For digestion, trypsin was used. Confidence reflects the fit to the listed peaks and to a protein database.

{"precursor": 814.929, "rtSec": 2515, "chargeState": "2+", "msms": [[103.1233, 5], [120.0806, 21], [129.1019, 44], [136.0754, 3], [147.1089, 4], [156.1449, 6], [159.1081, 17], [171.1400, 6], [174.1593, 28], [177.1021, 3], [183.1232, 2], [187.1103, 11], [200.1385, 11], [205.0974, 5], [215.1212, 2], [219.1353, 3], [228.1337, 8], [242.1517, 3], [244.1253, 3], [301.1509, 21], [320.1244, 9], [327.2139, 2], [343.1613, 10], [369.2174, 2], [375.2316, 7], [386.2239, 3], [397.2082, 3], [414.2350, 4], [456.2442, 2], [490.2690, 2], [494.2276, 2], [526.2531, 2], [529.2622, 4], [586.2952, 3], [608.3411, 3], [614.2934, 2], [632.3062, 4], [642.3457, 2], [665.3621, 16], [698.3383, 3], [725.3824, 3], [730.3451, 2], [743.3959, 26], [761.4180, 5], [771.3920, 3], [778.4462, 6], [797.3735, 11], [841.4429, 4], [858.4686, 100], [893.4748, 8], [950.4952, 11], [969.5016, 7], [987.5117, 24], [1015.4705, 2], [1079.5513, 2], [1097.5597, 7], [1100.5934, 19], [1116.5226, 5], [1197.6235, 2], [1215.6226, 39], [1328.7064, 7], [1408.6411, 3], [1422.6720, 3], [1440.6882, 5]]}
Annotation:
375.2316: y3 +TVR
761.4180: y7
858.4686: y8 +P
987.5117: y9 +E
1100.5934: y10 +L
1215.6226: y11 +D
1328.7064: y12 +I
187.1103: b2 +SV
301.1509: b3 +N
414.2350: b4 +I
529.2622: b5 +D
642.3457: b6 +L
771.3920: b7 +E
841.4429: y8-NH3
969.5016: y9-H2O
397.2082: b4-NH3
743.3959: a7
200.1385: int NI-CO
228.1337: int NI
343.1613: int NID
456.2442: int NIDL
Plausible peptides:
1. SVNIDLEPGTIDTVR 99%
Mods: none
Elemental formula: C69H117N19O26
Bond coverage: 8 of 14
Residues whose order the peaks leave open: S1-V2, G9-D12, T13-R15